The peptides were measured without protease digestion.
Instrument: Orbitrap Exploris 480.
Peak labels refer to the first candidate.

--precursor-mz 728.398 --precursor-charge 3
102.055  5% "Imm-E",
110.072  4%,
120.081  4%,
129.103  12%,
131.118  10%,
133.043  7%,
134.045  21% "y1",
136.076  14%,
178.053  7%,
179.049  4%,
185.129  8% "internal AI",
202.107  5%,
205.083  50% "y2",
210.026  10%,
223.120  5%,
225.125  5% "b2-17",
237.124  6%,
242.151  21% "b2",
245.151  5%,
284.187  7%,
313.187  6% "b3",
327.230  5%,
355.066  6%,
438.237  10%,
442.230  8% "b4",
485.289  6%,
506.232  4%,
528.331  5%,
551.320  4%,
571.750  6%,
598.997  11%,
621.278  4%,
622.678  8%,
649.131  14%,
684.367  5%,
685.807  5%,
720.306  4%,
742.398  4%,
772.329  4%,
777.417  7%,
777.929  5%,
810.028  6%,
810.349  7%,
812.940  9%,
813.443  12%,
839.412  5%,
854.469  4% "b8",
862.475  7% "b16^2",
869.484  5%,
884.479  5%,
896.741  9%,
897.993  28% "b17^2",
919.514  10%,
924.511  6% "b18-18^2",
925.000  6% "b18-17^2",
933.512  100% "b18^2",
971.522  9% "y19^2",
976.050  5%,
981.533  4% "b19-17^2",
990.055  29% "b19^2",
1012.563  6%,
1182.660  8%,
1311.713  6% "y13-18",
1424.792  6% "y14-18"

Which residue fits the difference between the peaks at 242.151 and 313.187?
The separation is 71.036, consistent with alanine (A) at residue mass 71.037.

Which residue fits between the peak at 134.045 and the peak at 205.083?
A residue mass of 71.037, that of alanine (A), matches the observed gap of 71.038.

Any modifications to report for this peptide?
No modifications to list.

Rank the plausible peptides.
LQAEIEGLKGQRASLEAAIAD
Estimated confidence: almost certain

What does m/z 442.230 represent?
The m/z 442.230 peak is b4, meaning the first 4 residues (LQAE), charge 1+.